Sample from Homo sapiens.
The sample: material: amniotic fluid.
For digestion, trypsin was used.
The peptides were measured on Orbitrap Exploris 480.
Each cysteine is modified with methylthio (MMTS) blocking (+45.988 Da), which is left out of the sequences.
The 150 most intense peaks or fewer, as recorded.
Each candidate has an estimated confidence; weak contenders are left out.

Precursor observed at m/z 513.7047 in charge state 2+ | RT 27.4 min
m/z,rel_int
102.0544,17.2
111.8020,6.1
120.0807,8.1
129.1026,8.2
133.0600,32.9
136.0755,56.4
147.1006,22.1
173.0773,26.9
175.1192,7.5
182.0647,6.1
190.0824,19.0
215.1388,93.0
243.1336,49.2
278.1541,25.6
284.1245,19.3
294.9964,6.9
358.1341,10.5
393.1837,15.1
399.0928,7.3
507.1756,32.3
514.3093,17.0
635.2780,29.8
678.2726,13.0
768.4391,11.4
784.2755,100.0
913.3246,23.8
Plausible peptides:
1. LECGANDMK - 98%
PTMs: only the fixed ones
Molecular formula: C39H67N11O15S3
Precursor mass error: -3.1 ppm
Matched intensity: 56%
Bonds covered: 5 of 8
Protein's organism: Homo sapiens
Matched peaks:
m/z 102.0544: imm. E
m/z 129.1026: y1-H2O+
m/z 215.1388: a2+
m/z 243.1336: b2+
m/z 278.1541: y2+
m/z 358.1341: int(GAND)
m/z 393.1837: y3+
m/z 635.2780: y6+
m/z 784.2755: y7+
m/z 913.3246: y8+